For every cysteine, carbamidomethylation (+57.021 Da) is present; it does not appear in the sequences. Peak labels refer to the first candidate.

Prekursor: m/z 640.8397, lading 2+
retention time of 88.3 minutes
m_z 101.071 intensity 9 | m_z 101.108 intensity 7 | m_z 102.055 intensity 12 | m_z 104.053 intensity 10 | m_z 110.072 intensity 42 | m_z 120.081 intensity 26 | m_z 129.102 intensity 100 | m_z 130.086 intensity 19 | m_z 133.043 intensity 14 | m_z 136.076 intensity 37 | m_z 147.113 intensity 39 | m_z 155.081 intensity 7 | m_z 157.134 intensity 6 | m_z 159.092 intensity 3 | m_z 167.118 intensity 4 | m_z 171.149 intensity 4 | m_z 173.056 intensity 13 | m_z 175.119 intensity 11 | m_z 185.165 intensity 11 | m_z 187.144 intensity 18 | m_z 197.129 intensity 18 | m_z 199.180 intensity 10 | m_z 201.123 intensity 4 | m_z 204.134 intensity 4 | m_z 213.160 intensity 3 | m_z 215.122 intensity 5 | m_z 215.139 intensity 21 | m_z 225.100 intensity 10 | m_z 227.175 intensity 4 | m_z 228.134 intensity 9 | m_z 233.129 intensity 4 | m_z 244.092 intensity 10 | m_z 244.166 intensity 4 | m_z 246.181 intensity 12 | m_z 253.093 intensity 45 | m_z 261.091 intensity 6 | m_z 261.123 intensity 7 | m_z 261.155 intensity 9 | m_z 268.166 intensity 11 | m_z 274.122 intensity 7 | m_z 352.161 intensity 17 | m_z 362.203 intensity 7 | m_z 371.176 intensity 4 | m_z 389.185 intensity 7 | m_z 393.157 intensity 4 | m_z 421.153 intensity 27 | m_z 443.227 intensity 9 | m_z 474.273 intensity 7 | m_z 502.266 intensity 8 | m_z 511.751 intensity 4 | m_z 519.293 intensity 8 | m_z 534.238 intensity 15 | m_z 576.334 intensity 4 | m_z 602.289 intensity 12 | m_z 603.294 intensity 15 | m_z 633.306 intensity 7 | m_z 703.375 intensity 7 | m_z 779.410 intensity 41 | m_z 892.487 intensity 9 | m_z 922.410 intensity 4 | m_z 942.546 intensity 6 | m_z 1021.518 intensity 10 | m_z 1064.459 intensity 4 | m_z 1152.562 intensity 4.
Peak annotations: 101.108 is a1; 102.055 is immonium E; 104.053 is immonium M; 129.102 is y1-H2O; 130.086 is y1-NH3; 133.043 is immonium C(cam); 136.076 is immonium Y; 147.113 is y1; 246.181 is y2; 371.176 is b3-H2O; 389.185 is b3; 421.153 is int(PYC); 474.273 is a4; 502.266 is b4; 519.293 is y4; 534.238 is int(IPYC); 633.306 is int(PYCIV); 779.410 is y6; 892.487 is y7; 922.410 is b7; 1021.518 is y8; 1152.562 is y9
Likeliest peptide: KMEIPYCIVK
ID confidence: 0.99
Mods: only the fixed ones; Molecular formula: C58H97N13O15S2; Theoretical neutral mass: 1279.6669 Da; Explained intensity: 48%; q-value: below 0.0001; Precursor neutral mass: 1279.665 Da; Residues the ladder does not order: P5-Y6

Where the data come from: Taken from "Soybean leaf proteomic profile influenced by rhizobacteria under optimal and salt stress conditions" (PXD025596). Biological source: Glycine max. Conditions of this sample: material: leaf; setting: growth chamber, vermiculite; time: 28 days after planting. Proteolysis was carried out with trypsin. Measurements were performed with Q Exactive HF as the instrument.